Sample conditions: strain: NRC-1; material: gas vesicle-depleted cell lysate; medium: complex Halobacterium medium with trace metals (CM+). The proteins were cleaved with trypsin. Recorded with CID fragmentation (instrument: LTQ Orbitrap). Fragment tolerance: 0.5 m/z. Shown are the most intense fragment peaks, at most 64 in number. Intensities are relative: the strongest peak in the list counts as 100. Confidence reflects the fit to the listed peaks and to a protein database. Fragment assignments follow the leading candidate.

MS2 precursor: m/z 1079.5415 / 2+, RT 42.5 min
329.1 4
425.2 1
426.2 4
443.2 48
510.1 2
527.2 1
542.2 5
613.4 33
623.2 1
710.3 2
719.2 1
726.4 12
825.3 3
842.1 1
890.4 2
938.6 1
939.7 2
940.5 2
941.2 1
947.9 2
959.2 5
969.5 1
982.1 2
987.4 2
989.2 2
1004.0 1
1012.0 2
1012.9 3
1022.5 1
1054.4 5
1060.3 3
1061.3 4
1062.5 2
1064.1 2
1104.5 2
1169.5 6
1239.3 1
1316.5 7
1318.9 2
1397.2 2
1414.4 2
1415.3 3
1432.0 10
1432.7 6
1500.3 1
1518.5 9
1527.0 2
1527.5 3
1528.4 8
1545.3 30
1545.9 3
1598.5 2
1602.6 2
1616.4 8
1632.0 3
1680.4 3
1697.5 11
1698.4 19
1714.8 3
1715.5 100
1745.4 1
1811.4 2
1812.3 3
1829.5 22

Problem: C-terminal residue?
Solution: That is arginine (R).

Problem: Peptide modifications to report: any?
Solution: No modifications to list.

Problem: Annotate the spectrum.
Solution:
y3 +PGR 329.1
y4 +N 443.2
y5 +V 542.2
y6 +A 613.4
y7 +I 726.4
y10 +NDV 1054.4
y11 +D 1169.5
y14 +SDF 1518.5
y18^2+ 987.4
b9 989.2
b13 1432.7
b14 +I 1545.3
b15 +A 1616.4
b16 +V 1715.5
b17 +N 1829.5
y4-17 426.2
b14-18 1527.5
b14-17 1528.4
b16-18 1697.5

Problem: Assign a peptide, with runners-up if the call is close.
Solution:
- AIIDNLSDFDNDVIAVNPGR 99%